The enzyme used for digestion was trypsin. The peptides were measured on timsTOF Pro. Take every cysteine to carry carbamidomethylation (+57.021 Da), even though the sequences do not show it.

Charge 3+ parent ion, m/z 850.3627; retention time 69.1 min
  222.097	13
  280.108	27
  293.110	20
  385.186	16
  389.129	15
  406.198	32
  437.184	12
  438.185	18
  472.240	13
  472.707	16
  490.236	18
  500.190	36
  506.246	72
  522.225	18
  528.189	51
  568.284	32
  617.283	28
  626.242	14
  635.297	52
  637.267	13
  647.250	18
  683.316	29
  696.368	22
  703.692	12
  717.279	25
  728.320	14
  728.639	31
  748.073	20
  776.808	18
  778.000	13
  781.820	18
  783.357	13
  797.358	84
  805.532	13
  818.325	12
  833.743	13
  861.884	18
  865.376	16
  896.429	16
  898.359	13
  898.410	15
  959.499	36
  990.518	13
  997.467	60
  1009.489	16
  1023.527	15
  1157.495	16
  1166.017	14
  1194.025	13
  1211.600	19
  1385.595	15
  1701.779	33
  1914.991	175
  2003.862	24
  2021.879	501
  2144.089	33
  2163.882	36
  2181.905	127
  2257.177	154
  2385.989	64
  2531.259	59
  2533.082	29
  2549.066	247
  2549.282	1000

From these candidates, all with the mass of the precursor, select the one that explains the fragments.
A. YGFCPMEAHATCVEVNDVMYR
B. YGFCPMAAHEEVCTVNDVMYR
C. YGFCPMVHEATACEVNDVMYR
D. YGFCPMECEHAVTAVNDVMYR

YGFCPMAAHEEVCTVNDVMYR, candidate B. b and y ions matched in the spectrum: 9 for A, 15 for B, 8 for C and 8 for D.

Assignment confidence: firm, 99%
Labelled peaks: 568.284: y4 | 683.316: y5 | 797.358: y6 | 896.429: y7 | 997.467: y8 | 1157.495: y9 | 1385.595: y11 | 861.884: y14^2 | 2021.879: y17 | 2181.905: y18 | 2385.989: y20 | 528.189: b4 | 898.359: b8 | 647.250: b11^2 | 776.808: b13^2 | 490.236: y8-H2O^2 | 2003.862: y17-H2O | 2163.882: y18-H2O | 818.325: b14-H2O^2 | 500.190: a4 | 2549.066: precursor | 389.129: internal CPM